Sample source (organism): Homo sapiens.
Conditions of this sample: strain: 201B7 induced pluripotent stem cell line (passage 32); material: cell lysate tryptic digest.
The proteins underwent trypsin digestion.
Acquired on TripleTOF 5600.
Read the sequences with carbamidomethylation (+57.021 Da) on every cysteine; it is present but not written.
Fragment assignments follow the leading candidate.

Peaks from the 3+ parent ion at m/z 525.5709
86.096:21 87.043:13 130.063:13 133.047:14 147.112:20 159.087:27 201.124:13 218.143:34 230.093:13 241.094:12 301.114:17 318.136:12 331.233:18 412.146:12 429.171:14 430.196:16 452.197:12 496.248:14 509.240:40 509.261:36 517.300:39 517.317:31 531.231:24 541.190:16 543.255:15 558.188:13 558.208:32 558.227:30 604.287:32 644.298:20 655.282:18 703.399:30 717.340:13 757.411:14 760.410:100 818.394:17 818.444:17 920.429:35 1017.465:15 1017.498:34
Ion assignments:
147.112,y1 +K
331.233,y3 +LA
517.317,y4 +W
703.399,y5 +W
760.410,y6 +G
920.429,y7 +C
1017.498,y8 +P
509.261,y8²⁺
301.114,b3 +AND
429.171,b4 +Q
558.208,b5 +E
201.124,y2-NH3
412.146,b4-NH3
541.190,b5-NH3
86.096,immonium L/I
Sequence: ANDQEPCGWWLAK
Reliability: probable
Modified residues: only the fixed ones
Calculated monoisotopic mass: 1573.6984 Da
Intensity explained: 47%
Bond coverage: 9 of 12
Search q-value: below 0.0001
Protein match: RNA-binding protein FXR1 (FXR1, P51114)
Protein positions: 71-83
Taxon: Homo sapiens
Residues the ladder does not order: A1-D3, L11-A12